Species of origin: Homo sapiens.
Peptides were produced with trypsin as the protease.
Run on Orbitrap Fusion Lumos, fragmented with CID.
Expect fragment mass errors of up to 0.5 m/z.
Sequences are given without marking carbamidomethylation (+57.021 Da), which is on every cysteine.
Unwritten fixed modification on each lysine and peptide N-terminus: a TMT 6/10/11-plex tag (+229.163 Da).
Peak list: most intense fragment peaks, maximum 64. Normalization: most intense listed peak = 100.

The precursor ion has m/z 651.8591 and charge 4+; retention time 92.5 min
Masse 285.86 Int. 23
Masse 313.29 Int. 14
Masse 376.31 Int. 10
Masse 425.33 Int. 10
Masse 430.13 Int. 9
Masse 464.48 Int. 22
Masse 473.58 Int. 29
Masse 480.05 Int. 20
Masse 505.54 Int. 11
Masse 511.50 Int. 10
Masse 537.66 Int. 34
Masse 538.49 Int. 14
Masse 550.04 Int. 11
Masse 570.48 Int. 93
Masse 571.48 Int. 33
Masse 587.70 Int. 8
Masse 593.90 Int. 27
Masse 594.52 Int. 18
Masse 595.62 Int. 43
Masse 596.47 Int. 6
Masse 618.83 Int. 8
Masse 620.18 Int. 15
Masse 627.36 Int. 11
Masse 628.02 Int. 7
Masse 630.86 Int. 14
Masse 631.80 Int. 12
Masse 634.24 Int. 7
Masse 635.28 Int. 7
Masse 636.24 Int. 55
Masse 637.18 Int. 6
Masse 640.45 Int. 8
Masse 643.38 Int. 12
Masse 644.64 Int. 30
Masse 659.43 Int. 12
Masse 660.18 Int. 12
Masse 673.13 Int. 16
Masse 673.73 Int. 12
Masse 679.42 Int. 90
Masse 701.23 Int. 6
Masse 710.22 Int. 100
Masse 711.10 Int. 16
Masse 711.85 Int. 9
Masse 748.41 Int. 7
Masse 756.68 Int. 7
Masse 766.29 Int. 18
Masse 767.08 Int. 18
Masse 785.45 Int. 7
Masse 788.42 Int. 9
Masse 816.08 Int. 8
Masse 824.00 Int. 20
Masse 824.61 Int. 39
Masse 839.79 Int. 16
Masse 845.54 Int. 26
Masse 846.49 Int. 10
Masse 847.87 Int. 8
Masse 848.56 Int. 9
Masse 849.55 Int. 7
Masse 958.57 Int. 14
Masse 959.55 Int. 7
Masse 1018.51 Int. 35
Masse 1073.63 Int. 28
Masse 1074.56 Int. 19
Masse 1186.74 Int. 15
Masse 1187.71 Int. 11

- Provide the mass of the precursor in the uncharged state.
  It is 2603.407 Da, since (m/z − 1.00728) × 4 gives that value.

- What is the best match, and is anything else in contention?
  1. SLGGDEGLDITQDM(+15.99)KPPK (firm)

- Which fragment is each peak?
  y8²⁺ = 710.22, y3 = 570.48, y6²⁺ = 595.62, b15²⁺ = 1018.51, b9²⁺ = 537.66, y3 M+1 = 571.48, b11²⁺ = 644.64, b9 = 1073.63, b10²⁺ = 593.90, b7 = 845.54, y3²⁺ = 285.86, y4²⁺ = 464.48, y10²⁺ = 824.00, b9 M+1 = 1074.56, b13²⁺ or y9²⁺ = 766.29, b14²⁺ = 839.79, b10 = 1186.74, b8 = 958.57, b5 = 659.43, y10³⁺ = 550.04, b10 M+1 = 1187.71, y1 = 376.31, b7 M+1 = 846.49, b6 = 788.42, y11³⁺ = 587.70, b8 M+1 = 959.55

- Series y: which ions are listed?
  y1, y3, y4, y6, y8, y10 and y11.

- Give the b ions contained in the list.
  b5, b6, b7, b8, b9, b10, b11, b14 and b15.